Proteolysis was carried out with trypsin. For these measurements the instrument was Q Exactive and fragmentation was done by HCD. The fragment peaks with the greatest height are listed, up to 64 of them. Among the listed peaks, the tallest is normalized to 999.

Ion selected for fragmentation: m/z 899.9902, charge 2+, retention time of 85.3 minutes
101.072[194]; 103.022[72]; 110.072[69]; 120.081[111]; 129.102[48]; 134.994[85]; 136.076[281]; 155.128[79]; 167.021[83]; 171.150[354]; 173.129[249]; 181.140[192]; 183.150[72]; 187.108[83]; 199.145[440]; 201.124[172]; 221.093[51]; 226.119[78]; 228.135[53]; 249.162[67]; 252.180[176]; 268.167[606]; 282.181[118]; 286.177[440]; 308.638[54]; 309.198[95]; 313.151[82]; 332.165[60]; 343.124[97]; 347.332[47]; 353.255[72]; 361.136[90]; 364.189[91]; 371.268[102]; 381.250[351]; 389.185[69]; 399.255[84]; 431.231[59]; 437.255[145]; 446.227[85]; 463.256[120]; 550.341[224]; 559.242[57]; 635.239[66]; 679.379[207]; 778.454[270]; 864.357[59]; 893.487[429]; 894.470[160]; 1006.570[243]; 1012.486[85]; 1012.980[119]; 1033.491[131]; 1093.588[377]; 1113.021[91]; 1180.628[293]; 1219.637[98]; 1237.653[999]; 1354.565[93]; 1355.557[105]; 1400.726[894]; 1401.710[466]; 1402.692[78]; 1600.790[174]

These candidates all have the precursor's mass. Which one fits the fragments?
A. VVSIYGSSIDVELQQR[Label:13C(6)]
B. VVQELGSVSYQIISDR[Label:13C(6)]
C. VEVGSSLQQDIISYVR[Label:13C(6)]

(A)
A count of matched b and y ions gives 15 for A, 2 for B and 1 for C.

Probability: 99%
Peaks accounted for: 181.140 -> y(1); 309.198 -> y(2); 437.255 -> y(3); 550.341 -> y(4); 679.379 -> y(5); 778.454 -> y(6); 893.487 -> y(7); 1006.570 -> y(8); 1093.588 -> y(9); 1180.628 -> y(10); 1237.653 -> y(11); 1400.726 -> y(12); 199.145 -> b(2); 286.177 -> b(3); 399.255 -> b(4); 1219.637 -> y(11)-H2O; 268.167 -> b(3)-H2O; 381.250 -> b(4)-H2O; 171.150 -> a(2); 371.268 -> a(4); 173.129 -> SI-CO internal; 187.108 -> VS internal; 201.124 -> SI internal; 221.093 -> YG internal; 364.189 -> SIY internal; 463.256 -> VSIY internal; 101.072 -> Q immonium; 136.076 -> Y immonium